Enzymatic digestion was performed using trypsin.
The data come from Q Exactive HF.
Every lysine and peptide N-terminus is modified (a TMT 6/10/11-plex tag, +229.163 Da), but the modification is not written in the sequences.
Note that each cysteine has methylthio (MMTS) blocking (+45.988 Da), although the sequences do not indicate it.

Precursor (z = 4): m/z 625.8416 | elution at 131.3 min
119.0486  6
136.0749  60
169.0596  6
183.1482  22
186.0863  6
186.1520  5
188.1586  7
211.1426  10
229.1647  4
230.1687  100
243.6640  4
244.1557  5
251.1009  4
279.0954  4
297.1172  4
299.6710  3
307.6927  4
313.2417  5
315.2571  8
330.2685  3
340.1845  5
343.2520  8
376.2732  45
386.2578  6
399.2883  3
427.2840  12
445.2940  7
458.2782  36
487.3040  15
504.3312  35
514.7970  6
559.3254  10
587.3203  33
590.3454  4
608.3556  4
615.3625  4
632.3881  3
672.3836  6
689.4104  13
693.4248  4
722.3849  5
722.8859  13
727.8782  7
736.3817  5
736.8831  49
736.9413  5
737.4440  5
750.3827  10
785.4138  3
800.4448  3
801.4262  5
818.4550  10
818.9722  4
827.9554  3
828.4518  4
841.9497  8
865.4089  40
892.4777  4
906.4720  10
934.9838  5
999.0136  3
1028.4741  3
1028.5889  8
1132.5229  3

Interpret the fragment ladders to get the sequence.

The 4+ precursor ion, m/z 625.8416, has neutral mass 2499.337 Da.

With water plus a proton (19.018) as the starting point, the y ladder from the C-terminus reads:
y1 376.2732: +357.2554 = K(+229.16)
y2 504.3312: +128.0580 = Q
y3 632.3881: +128.0569 = Q
y4 689.4104: +57.0223 = G
y5 818.4550: +129.0446 = E
y7 1028.5889: +210.1339 = a gap consistent with L/I + P
The last y ion falls 1471.76 short of MH+, which corresponds to residues left unassigned

We read the b series from the N-terminus, starting from a proton (1.007):
b1 343.2520: +342.2447 = L/I with the terminal +229.16
b2 458.2782: +115.0262 = D
b3 587.3203: +129.0421 = E
b4 750.3827: +163.0624 = Y
b5 865.4089: +115.0262 = D
b6 1028.4741: +163.0652 = Y

Between the cleavages of b 1028.4741 and y 1028.5889, by the precursor mass: 444.29 = a gap consistent with K(+229.16) + S

These steps get as far as LDEYDY(444.29 Da)(210.1339 Da)EGQQK, leaving the gaps open. Mass does not tell L from I, so L stands for either.

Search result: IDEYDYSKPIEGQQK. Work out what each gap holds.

SK(tmt) accounts for the 444.29 gap (calc. 444.290).
PI accounts for the 210.1339 gap (calc. 210.137).
Whole peptide: calculated 2499.347 Da, measured 2499.337.

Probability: 99%
Labelled peaks:
- 136.0749: immonium Y
- 183.1482: internal PI-CO
- 186.0863: internal GQ
- 211.1426: internal PI
- 230.1687: tag ion
- 244.1557: y2-NH3^2
- 251.1009: internal YS
- 279.0954: internal YD
- 315.2571: a1
- 340.1845: internal PIE
- 343.2520: b1
- 376.2732: y1
- 427.2840: internal SK-H2O
- 445.2940: internal SK
- 458.2782: b2
- 487.3040: y2-NH3
- 504.3312: y2
- 514.7970: y7^2
- 559.3254: a3
- 587.3203: b3
- 590.3454: internal YSK-H2O
- 608.3556: internal YSK
- 615.3625: y3-NH3
- 632.3881: y3
- 672.3836: y4-NH3
- 689.4104: y4
- 693.4248: y8^2
- 722.3849: a4
- 727.8782: b8-H2O^2
- 736.8831: b8^2
- 736.9413: y9^2
- 737.4440: y9^2 iso1
- 750.3827: b4
- 785.4138: b9^2
- 800.4448: y5-H2O
- 801.4262: y5-NH3
- 818.4550: y5
- 841.9497: b10^2
- 865.4089: b5
- 906.4720: b11^2
- 934.9838: b12^2
- 999.0136: b13^2
- 1028.4741: b6
- 1028.5889: y7